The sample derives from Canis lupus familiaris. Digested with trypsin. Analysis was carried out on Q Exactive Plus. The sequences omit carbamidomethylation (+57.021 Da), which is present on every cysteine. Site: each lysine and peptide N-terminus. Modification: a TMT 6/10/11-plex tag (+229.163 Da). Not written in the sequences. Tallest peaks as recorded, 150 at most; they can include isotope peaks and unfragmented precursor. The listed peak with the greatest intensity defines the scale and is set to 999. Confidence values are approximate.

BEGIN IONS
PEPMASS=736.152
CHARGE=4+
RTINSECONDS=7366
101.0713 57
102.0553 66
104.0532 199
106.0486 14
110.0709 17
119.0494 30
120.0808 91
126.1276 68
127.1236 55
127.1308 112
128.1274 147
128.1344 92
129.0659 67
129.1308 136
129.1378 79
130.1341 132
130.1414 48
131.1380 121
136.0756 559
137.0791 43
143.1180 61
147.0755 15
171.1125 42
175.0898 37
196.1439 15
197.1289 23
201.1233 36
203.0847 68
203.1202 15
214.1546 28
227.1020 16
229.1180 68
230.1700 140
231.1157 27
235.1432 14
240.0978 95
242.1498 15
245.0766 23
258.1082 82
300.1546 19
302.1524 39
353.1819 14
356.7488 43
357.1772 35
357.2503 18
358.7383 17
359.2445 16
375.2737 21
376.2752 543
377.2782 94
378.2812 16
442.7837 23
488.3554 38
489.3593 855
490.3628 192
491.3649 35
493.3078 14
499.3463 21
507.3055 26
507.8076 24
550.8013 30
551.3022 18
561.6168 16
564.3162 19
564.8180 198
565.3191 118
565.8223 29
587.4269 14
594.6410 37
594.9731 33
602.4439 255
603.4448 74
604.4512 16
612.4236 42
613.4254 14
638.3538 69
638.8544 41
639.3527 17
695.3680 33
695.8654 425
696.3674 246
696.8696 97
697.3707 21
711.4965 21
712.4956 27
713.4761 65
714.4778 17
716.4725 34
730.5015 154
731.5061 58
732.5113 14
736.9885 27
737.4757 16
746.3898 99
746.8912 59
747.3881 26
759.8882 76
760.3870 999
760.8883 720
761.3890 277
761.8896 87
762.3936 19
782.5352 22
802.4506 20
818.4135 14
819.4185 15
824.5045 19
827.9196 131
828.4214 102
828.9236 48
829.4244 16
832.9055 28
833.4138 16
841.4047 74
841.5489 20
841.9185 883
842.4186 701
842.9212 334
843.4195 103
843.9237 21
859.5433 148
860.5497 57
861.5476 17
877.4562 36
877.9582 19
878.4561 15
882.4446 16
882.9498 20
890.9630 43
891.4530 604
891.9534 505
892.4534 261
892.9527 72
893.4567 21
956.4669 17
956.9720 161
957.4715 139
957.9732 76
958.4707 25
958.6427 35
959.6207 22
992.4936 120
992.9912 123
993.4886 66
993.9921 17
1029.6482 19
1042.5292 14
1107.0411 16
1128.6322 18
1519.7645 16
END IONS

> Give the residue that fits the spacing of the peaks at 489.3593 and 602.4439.
Between the peaks lies a gap of 113.0846, matching leucine or isoleucine (L/I), for which the residue mass is 113.0841.

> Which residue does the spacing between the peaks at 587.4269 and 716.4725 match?
A residue mass of 129.0426, that of glutamate (E), matches the observed gap of 129.0456.

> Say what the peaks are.
imm. Q 101.0713, imm. E 102.0553, imm. M 104.0532, imm. F 120.0808, tag reporter 126.1276, tag reporter 127.1236, tag reporter 127.1308, tag reporter 128.1274, tag reporter 128.1344, tag reporter 129.1308, tag reporter 129.1378, tag reporter 130.1341, tag reporter 130.1414, tag reporter 131.1380, imm. Y 136.0756, imm. Y iso1 137.0791, AV-CO internal 143.1180, AV internal 171.1125, MA-CO internal 175.0898, VE-CO internal 201.1233, MA internal 203.0847, VM-CO internal 203.1202, QI-CO internal 214.1546, EP internal 227.1020, VE internal 229.1180, tag ion 230.1700, VM internal 231.1157, EQ-H2O internal 240.0978, QI internal 242.1498, ED internal 245.0766, EQ internal 258.1082, AVE internal 300.1546, VMA internal 302.1524, VEQ internal 357.1772, b2(2+) 358.7383, y1-NH3 359.2445, y1 376.2752, y1 iso1 377.2782, y1 iso2 378.2812, b4(2+) 442.7837, y2 489.3593, y2 iso1 490.3628, y2 iso2 491.3649, b5(2+) 507.3055, b5(2+) iso1 507.8076, b6(2+) 564.8180, b6(2+) iso1 565.3191, b6(2+) iso2 565.8223, b1 587.4269, y3 602.4439, y3 iso1 603.4448, y3 iso2 604.4512, b7(2+) 638.3538, b7(2+) iso1 638.8544, b7(2+) iso2 639.3527, b8(2+) 695.8654, b8(2+) iso1 696.3674, b8(2+) iso2 696.8696, b8(2+) iso3 697.3707, y4-H2O 712.4956, y4-NH3 713.4761, y4-NH3 iso1 714.4778, b2 716.4725, y4 730.5015, y4 iso1 731.5061, y4 iso2 732.5113, b9(2+) 760.3870, b9(2+) iso1 760.8883, b9(2+) iso2 761.3890, b9(2+) iso3 761.8896, b10-H2O(2+) 832.9055, b10-H2O(2+) iso1 833.4138, b10(2+) 841.9185, b10(2+) iso1 842.4186, b10(2+) iso2 842.9212, b10(2+) iso3 843.4195, y5 859.5433, y5 iso1 860.5497, y5 iso2 861.5476, b11-H2O(2+) 882.4446, b11-H2O(2+) iso1 882.9498, b11(2+) 891.4530, b11(2+) iso1 891.9534, b11(2+) iso2 892.4534, b11(2+) iso3 892.9527, b12(2+) 956.9720, b12(2+) iso1 957.4715, b12(2+) iso2 957.9732, b12(2+) iso3 958.4707, b13(2+) 992.4936, b13(2+) iso1 992.9912, b13(2+) iso2 993.4886, b13(2+) iso3 993.9921, y7 1029.6482, b6 1128.6322, b9 1519.7645

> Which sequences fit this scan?
KEPAEDFDEYVMAVEQIIK, probability 99%

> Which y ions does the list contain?
y1, y2, y3, y4, y5 and y7.

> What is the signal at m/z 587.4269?
m/z 587.4269, ion b1, the first residue (K), charge 1+.